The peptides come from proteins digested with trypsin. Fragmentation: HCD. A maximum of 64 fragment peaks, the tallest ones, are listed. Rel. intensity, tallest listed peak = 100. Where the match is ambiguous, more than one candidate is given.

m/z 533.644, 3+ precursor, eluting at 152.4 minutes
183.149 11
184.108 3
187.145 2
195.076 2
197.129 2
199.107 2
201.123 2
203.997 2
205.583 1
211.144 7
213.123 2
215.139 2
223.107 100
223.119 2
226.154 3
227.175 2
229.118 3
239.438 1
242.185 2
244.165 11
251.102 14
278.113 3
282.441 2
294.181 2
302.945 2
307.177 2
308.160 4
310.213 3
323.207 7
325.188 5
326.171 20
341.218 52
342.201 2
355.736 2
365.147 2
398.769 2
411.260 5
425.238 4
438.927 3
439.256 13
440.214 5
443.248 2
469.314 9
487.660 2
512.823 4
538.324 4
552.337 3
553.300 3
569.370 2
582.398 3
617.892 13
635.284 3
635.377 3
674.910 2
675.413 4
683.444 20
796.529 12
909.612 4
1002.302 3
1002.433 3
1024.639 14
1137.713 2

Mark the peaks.
183.149 is int. PL-CO, 187.145 is int. IT-CO, 197.129 is int. IT-H2O, 201.123 is int. LD-CO, 211.144 is int. PL, 215.139 is int. IT, 223.107 is a2, 226.154 is y2-H2O, 227.175 is int. LI, 229.118 is int. LD, 242.185 is int. IK, 244.165 is y2, 251.102 is b2, 278.113 is int. YN, 323.207 is y3-H2O, 325.188 is int. NPL, 326.171 is int. PLD, 341.218 is y3, 342.201 is int. LDL, 365.147 is b3, 398.769 is y7++, 439.256 is int. PLDL, 440.214 is int. NPLD, 443.248 is int. DLIT, 469.314 is y4, 512.823 is y9++, 552.337 is int. PLDLI, 569.370 is y10++, 582.398 is y5, 617.892 is y11++, 674.910 is y12++, 683.444 is y6, 796.529 is y7, 909.612 is y8, 1024.639 is y9

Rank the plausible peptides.
SYNPLDLITIKPPK [secure, 99%]